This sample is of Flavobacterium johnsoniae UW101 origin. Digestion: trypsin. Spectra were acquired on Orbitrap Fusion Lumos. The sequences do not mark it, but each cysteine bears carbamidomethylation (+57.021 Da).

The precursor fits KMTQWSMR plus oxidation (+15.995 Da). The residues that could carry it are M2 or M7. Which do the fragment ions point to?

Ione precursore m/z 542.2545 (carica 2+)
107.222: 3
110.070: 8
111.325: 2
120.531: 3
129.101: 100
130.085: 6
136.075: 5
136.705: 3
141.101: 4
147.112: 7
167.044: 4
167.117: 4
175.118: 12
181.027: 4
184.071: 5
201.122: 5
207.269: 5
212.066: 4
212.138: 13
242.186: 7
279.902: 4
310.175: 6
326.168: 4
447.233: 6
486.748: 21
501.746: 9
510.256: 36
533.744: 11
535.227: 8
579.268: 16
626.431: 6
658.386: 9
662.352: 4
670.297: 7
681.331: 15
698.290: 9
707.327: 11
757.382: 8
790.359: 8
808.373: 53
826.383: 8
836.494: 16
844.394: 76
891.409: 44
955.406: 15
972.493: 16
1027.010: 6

Fits M2, not M7: y4+ at 579.268, y5+ at 707.327 and y6+ at 808.373. M2 carries the modification: KM(+15.99)TQWSMR.

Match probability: 99%
Matched peaks: 175.118 y1+; 212.138 b2-CH4SO+; 510.256 parent-CH4SO++; 533.744 parent-NH3++; 579.268 y4+; 707.327 y5+; 790.359 y6-H2O+; 808.373 y6+; 891.409 y7-CH4SO+; 955.406 y7+